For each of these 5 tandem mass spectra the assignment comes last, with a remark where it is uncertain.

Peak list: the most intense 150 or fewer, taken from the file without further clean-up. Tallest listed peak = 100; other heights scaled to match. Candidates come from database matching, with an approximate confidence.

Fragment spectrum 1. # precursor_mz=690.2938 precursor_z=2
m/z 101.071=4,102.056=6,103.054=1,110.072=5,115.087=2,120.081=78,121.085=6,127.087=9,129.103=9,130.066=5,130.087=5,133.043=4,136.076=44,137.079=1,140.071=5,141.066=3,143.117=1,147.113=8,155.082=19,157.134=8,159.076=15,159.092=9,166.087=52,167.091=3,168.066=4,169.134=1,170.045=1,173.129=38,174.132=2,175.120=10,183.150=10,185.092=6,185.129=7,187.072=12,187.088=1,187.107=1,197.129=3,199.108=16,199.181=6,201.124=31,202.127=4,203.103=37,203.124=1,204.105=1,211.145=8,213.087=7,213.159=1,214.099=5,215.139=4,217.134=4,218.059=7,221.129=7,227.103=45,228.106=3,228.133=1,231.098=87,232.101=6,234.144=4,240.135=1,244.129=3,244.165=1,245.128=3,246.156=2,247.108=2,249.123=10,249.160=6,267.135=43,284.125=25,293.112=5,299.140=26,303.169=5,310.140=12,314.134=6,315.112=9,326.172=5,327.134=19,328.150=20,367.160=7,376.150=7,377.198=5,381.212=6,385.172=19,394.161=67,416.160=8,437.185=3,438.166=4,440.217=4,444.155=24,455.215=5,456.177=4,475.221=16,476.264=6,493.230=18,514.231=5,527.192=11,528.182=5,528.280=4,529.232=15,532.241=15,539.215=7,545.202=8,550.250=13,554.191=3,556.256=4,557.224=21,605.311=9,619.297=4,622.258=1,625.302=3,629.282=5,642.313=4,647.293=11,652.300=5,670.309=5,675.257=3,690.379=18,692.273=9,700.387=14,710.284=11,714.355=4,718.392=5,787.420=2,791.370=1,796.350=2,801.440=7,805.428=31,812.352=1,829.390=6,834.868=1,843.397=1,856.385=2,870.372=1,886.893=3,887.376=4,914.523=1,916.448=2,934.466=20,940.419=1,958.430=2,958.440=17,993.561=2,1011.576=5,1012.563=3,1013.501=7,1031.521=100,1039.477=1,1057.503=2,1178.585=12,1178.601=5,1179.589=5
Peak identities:
166.09 y1 +F
267.14 y2 +T
493.23 y4 +PE
550.25 y5 +G
710.28 y6 +C[Carbamidomethyl]
231.10 b2 +TE
394.16 b3 +Y
557.22 b4 +Y
670.31 b5 +I
249.12 y2-H2O
475.22 y4-H2O
532.24 y5-H2O
692.27 y6-H2O
213.09 b2-H2O
376.15 b3-H2O
539.22 b4-H2O
652.30 b5-H2O
203.10 a2
529.23 a4
642.31 a5
284.13 int. GPE
310.14 int. PET-H2O
315.11 int. C[Carbamidomethyl]GP
328.15 int. PET
385.17 int. GPET
437.19 int. YIC[Carbamidomethyl]
438.17 int. EYY-H2O
440.22 int. YYI
444.16 int. C[Carbamidomethyl]GPE
456.18 int. EYY
102.06 Imm-E
120.08 Imm-F
133.04 Imm-C(cam)
136.08 Imm-Y
121.09 Imm-F isotope
137.08 Imm-Y isotope
167.09 y1 isotope
204.11 a2 isotope
232.10 b2 isotope
First choice: TEYYIC[Carbamidomethyl]GPETF (confidence 99%)
Mass error: -1.5 ppm | Bond coverage: 8 of 10 | Protein: nitric oxide dioxygenase (SMACR_05696, A0A8S8ZP45) | Location: 378-388

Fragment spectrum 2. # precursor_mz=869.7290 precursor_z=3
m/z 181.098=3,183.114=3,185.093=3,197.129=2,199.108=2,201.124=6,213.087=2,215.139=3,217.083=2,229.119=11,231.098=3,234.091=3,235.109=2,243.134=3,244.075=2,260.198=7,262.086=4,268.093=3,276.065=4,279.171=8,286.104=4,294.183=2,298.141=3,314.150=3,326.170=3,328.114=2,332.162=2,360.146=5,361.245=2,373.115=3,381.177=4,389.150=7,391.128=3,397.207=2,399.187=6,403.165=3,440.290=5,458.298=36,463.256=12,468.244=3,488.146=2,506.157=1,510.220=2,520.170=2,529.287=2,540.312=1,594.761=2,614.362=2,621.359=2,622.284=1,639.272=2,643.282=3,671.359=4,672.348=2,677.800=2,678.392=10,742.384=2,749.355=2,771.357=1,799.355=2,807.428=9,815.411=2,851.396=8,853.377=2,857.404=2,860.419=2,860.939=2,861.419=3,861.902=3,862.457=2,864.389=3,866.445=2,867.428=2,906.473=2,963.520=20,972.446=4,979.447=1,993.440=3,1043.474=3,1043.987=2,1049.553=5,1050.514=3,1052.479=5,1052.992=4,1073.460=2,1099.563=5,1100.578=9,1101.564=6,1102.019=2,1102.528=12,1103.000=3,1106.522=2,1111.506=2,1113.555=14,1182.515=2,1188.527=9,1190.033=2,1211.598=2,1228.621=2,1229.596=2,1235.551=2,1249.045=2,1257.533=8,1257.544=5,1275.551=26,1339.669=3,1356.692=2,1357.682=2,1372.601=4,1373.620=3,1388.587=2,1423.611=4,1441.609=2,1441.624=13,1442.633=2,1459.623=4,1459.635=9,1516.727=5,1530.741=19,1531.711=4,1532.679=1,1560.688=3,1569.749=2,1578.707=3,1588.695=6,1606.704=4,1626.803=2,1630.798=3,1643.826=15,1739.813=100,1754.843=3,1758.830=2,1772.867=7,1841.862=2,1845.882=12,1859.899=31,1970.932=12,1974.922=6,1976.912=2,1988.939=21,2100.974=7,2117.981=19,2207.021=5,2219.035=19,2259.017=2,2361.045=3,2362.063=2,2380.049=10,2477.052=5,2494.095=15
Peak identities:
260.20 y2 +LK
361.25 y3 +T
458.30 y4 +P
621.36 y5 +Y
807.43 y7 +EG
963.52 y9 +GV
1100.58 y10 +H
1356.69 y12 +QQ
1530.74 y13 +C[Propionamide]
1643.83 y14 +L
1772.87 y15 +E
1859.90 y16 +S
1988.94 y17 +E
2117.98 y18 +E
2219.04 y19 +T
1190.03 y20(2+) +C[Carbamidomethyl]
2494.10 y21 +D
229.12 b2 +ID
389.15 b3 +C[Carbamidomethyl]
440.29 y4-H2O
1211.60 y11-NH3
1339.67 y12-NH3
1626.80 y14-NH3
1754.84 y15-H2O
1970.93 y17-H2O
2100.97 y18-NH3
2361.05 y20-H2O
2477.05 y21-NH3
201.12 a2
181.10 int. PT-H2O
197.13 int. TL-H2O
199.11 int. PT
213.09 int. TE-H2O
215.14 int. TL
217.08 int. ES
231.10 int. TE
234.09 int. C[Carbamidomethyl]T-CO
243.13 int. EL
244.08 int. C[Carbamidomethyl]T-H2O
262.09 int. C[Carbamidomethyl]T
276.07 int. DC[Carbamidomethyl]
391.13 int. C[Carbamidomethyl]TE
506.16 int. DC[Carbamidomethyl]TE
520.17 int. C[Carbamidomethyl]TEE
2362.06 y20-H2O isotope
First choice: IDC[Carbamidomethyl]TEESELC[Propionamide]QQHGVEGYPTLK (confidence 75%)

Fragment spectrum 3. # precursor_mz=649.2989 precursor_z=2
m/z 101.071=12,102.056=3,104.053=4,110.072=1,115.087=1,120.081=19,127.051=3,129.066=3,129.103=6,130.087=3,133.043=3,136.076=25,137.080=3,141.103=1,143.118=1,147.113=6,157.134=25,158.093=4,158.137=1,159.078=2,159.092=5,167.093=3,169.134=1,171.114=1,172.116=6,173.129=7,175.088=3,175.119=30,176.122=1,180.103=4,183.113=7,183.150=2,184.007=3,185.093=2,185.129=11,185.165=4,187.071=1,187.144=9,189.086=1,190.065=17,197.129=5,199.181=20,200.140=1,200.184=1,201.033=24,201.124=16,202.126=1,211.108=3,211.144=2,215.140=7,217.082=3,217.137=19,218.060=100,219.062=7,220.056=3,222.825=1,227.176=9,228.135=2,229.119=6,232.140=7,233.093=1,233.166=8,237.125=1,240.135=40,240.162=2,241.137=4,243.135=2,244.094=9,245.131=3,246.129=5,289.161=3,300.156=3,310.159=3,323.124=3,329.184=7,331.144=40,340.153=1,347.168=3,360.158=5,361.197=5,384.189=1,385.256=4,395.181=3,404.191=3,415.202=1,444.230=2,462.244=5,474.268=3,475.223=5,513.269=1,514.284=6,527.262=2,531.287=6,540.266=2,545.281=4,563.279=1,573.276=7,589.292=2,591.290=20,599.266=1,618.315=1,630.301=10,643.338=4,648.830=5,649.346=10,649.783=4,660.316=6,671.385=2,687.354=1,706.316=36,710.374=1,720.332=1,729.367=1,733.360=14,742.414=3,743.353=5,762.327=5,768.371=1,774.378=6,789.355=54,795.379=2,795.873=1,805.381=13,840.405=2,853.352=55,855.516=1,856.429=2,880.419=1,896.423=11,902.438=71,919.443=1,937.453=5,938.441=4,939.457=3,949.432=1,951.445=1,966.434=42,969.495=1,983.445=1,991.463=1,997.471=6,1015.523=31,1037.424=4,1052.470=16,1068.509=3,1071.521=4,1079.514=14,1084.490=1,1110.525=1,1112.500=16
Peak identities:
175.12 y1 +R
385.26 y3 +PL
643.34 y5 +EE
774.38 y6 +M
937.45 y7 +Y
1052.47 y8 +D
245.13 b2 +MI
360.16 b3 +D
158.09 y1-NH3
919.44 y7-H2O
217.14 a2
102.06 Imm-E
104.05 Imm-M
136.08 Imm-Y
137.08 Imm-Y isotope
176.12 y1 isotope
First choice: MIDYMEEPLR with an M+1 precursor (confidence 70%)

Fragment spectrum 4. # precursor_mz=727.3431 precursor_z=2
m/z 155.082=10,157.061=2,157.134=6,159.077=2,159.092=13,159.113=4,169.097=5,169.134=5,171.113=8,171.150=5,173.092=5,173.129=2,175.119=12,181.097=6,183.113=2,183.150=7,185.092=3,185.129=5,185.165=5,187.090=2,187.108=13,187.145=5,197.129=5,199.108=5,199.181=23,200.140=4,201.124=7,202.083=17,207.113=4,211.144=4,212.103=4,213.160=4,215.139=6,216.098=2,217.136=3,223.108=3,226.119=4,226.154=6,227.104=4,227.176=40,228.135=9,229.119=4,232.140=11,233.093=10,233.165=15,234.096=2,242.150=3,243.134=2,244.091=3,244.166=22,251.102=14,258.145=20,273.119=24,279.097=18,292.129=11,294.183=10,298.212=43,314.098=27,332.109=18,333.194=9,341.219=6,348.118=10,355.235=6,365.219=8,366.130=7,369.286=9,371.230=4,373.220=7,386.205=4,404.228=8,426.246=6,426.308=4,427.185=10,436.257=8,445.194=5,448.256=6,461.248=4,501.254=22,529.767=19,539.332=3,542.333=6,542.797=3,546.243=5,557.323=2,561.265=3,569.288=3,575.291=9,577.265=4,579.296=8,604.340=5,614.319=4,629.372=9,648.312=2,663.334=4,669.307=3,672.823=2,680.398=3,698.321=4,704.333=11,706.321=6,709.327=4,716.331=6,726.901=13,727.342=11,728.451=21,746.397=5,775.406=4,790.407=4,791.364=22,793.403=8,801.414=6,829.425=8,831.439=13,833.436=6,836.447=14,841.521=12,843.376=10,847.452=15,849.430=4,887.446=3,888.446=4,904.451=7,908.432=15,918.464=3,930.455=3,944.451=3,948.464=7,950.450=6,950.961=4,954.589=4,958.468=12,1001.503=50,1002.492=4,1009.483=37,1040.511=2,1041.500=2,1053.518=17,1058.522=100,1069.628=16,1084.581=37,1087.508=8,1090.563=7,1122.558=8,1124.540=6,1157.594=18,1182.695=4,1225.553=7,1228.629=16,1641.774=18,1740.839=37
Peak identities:
294.18 y2 +FK
365.22 y3 +A
436.26 y4 +A
793.40 y7 +DEI
908.43 y8 +D
1009.48 y9 +T
1122.56 y10 +L
332.11 b3 +S[Formyl]DT
445.19 b4 +L
546.24 b5 +T
775.41 y7-H2O
314.10 b3-H2O
427.19 b4-H2O
727.34 p(2+)
First choice: S[Formyl]DTLTDDEIAAFK (confidence 15%); alternatively [Formyl]-SDTLTDDEIAAFK (confidence 15%); alternatively SDT[Formyl]LTDDEIAAFK (confidence 10%)
The doubt is over which residue is modified.

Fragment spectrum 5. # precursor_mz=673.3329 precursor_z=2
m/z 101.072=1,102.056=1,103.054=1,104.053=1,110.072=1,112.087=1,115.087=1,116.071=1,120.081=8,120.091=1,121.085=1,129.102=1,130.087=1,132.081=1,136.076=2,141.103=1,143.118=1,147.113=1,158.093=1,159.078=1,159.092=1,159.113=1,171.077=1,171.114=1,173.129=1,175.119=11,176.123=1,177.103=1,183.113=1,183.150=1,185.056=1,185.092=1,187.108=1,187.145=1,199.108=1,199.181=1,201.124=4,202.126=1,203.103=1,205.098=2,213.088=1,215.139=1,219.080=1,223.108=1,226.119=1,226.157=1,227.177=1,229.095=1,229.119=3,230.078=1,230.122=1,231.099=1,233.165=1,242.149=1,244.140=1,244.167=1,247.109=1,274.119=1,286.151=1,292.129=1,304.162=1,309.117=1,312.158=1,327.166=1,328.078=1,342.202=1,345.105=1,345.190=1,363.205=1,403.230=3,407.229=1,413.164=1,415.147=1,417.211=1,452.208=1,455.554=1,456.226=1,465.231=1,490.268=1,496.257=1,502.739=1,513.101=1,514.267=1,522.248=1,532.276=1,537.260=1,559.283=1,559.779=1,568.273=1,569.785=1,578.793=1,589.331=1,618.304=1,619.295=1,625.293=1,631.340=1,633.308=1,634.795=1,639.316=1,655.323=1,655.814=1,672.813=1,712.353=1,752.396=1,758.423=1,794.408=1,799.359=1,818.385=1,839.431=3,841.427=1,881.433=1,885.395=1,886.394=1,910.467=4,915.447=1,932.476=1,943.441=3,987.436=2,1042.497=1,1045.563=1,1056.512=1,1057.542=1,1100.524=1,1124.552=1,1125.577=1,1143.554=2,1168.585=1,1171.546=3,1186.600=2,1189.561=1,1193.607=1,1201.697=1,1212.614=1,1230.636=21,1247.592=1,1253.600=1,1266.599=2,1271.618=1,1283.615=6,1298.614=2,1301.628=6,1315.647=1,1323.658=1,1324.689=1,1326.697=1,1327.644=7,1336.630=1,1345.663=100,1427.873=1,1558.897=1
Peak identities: none made
First choice: none found

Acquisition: Taxonomy: Sordaria macrospora. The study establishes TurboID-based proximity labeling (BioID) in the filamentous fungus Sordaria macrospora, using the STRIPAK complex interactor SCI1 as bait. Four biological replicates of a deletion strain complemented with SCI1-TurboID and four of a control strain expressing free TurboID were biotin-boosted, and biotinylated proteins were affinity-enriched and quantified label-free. Mycelium ground in liquid nitrogen, lysed, SDS-denatured; biotinylated proteins enriched on Strep-Tactin Sepharose, short SDS-PAGE, in-gel trypsin digest, C18 StageTips; nanoLC C18 50 cm, Q Exactive HF, HCD, label-free quantification (MaxQuant). The proteins were cleaved with trypsin. Run on Q Exactive HF. These are deconvoluted peaks, so an ion of higher charge, the precursor included, can appear at its 1+ m/z.